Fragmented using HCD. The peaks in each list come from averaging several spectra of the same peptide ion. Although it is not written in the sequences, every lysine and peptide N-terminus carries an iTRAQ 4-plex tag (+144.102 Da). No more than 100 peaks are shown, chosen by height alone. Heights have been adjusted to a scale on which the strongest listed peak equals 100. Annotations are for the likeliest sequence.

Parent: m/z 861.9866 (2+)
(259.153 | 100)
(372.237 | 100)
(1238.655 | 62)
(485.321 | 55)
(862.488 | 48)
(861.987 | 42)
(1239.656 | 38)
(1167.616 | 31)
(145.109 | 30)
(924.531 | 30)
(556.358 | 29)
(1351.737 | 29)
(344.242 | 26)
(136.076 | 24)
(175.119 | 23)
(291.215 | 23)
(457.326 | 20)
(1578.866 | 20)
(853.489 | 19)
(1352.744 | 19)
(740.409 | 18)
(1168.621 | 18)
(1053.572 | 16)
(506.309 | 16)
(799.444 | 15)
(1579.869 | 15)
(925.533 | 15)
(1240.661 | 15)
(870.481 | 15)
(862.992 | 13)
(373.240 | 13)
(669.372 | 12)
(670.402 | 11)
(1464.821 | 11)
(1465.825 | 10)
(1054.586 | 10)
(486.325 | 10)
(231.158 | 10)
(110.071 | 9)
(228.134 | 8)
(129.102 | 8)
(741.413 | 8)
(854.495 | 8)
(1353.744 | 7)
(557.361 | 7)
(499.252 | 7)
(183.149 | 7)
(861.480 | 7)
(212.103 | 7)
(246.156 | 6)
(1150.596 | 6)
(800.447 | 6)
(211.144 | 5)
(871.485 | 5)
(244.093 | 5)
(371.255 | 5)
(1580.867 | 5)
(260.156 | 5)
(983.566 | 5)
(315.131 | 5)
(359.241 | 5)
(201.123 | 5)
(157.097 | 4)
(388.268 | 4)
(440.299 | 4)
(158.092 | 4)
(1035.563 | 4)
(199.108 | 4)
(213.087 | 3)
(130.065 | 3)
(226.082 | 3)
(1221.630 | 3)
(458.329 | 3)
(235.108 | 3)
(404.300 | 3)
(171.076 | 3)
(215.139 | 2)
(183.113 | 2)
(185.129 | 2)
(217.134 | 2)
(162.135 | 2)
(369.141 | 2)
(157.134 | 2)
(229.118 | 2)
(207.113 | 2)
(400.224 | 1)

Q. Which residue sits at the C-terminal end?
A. Arginine (R)

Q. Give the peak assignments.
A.
175.119,y1 +R
246.156,y2 +A
359.241,y3 +L
506.309,y4 +F
669.372,y5 +Y
740.409,y6 +A
853.489,y7 +L
924.531,y8 +A
1053.572,y9 +E
1167.616,y10 +N
1238.655,y11 +A
1351.737,y12 +I
1464.821,y13 +I
259.153,b1 +N
372.237,b2 +I
485.321,b3 +I
556.358,b4 +A
670.402,b5 +N
799.444,b6 +E
870.481,b7 +A
983.566,b8 +L
158.092,y1-NH3
1035.563,y9-H2O
1150.596,y10-NH3
1221.630,y11-NH3
231.158,a1
344.242,a2
457.326,a3
861.987,p++
157.134,internal IA-CO
185.129,internal IA
207.113,internal AY-CO
226.082,internal NE-H2O
235.108,internal AY
244.093,internal NE
315.131,internal ANE
136.076,imm(Y)
145.109,tag ion
260.156,b1 isotope
373.240,b2 isotope
458.329,a3 isotope
486.325,b3 isotope
557.361,b4 isotope
741.413,y6 isotope
800.447,b6 isotope
854.495,y7 isotope
862.488,p++ isotope
862.992,p++ 2nd isotope
871.485,b7 isotope
925.533,y8 isotope
1054.586,y9 isotope
1168.621,y10 isotope
1239.656,y11 isotope
1240.661,y11 2nd isotope
1352.744,y12 isotope
1353.744,y12 2nd isotope
1465.825,y13 isotope

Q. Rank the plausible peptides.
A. NIIANEALAYFLAR, probability 99%

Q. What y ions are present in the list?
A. y1, y2, y3, y4, y5, y6, y7, y8, y9, y10, y11, y12 and y13.

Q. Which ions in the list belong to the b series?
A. b1, b2, b3, b4, b5, b6, b7 and b8.

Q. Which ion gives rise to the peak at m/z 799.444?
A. m/z 799.444 is assigned as b6, that is, the first 6 residues (NIIANE), charge 1+.